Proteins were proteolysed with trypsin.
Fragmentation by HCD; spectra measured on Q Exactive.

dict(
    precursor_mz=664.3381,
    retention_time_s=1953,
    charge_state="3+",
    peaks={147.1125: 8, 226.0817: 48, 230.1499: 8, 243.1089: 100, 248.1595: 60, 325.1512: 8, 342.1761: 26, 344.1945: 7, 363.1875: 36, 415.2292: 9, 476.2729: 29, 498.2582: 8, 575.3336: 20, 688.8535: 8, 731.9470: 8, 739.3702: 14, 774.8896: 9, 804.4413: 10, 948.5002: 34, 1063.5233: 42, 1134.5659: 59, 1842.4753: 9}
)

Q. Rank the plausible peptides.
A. NQVTATK[GG]ADGSTQVIDTK
How sure: 99%
Not ruled out: none in contention

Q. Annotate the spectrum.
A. 147.1125: y1 | 248.1595: y2 | 363.1875: y3 | 476.2729: y4 | 575.3336: y5 | 804.4413: y7 | 948.5002: y9 | 1063.5233: y10 | 1134.5659: y11 | 688.8535: y12++ | 739.3702: y13++ | 774.8896: y14++ | 243.1089: b2 | 342.1761: b3 | 230.1499: y2-H2O | 226.0817: b2-NH3 | 325.1512: b3-NH3 | 344.1945: TK[GG] internal | 415.2292: ATK[GG] internal

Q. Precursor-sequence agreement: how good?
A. A theoretical m/z of 664.3395 puts the error at -2.1 ppm.